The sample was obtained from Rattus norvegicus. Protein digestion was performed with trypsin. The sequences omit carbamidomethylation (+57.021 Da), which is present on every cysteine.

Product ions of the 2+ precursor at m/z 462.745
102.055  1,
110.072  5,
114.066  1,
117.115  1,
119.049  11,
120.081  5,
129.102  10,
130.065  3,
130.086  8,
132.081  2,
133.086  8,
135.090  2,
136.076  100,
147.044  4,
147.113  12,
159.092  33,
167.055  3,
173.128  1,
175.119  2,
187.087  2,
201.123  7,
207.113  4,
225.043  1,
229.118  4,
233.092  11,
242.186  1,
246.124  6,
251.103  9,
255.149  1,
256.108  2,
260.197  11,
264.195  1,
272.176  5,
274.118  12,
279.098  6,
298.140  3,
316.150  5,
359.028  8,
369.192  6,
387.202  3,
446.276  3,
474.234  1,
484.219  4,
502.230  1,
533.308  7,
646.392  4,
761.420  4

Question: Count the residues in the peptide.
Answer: A total of 7 residues.

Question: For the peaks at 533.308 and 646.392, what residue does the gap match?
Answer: The spacing of 113.084 matches leucine or isoleucine (L/I), whose residue mass is 113.084.

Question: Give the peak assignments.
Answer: y1 +K 147.113 | y2 +I 260.197 | y3 +W 446.276 | y4 +S 533.308 | y5 +I 646.392 | y6 +D 761.420 | b2 +YD 279.098 | y1-H2O 129.102 | y1-NH3 130.086 | y2-H2O 242.186 | a2 251.103 | int(IS-CO) 173.128 | int(IS) 201.123 | int(DI) 229.118 | int(SW-CO) 246.124 | int(SW-H2O) 256.108 | int(SW) 274.118 | int(DIS-H2O) 298.140 | int(DIS) 316.150 | int(ISW-H2O) 369.192 | int(ISW) 387.202 | int(DISW) 502.230 | Imm-Y 136.076 | Imm-W 159.092

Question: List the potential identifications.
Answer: YDISWIK
ID confidence: firm
Alternatives: none found

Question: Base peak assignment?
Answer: m/z: 136.076 | Ion: Imm-Y | Description: the immonium ion of tyrosine

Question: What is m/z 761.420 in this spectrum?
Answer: Ion y6 is the peak at m/z 761.420: the last 6 residues (DISWIK), charge 1+.